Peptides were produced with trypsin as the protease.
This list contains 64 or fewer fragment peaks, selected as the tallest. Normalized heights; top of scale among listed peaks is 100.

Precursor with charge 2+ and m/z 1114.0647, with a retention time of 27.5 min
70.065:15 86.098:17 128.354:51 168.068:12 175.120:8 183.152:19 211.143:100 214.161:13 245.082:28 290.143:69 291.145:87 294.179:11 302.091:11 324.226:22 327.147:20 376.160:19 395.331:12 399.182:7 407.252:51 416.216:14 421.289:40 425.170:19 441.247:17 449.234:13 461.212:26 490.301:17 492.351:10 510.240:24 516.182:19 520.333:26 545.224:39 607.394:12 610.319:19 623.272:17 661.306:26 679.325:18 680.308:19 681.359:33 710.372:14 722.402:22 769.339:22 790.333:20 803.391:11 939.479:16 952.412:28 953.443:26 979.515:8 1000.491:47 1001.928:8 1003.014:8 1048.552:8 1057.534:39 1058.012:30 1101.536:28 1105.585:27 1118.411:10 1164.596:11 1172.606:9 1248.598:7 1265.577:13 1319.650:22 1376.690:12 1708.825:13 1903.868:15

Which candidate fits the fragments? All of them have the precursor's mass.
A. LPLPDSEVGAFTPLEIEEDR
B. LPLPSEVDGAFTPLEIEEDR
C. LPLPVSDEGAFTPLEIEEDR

Answer: C, LPLPVSDEGAFTPLEIEEDR. Matched b and y ions: 16 for A, 16 for B and 19 for C.

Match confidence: firm
Ions assigned:
mz,ion
70.065,immonium P
86.098,immonium L/I
175.120,y1
183.152,a2
211.143,b2
290.143,y2
302.091,int DEG
324.226,b3
399.182,int PVSD
421.289,b4
492.351,a5
520.333,b5
607.394,b6
661.306,y5
680.308,y12-NH3^2
722.402,b7
790.333,y6
952.412,y17^2
979.515,b10
1000.491,y8
1048.552,y19-H2O^2
1057.534,y19^2
1101.536,y9
1105.585,prec-NH3^2
1248.598,y10
1319.650,y11
1376.690,y12
1903.868,y17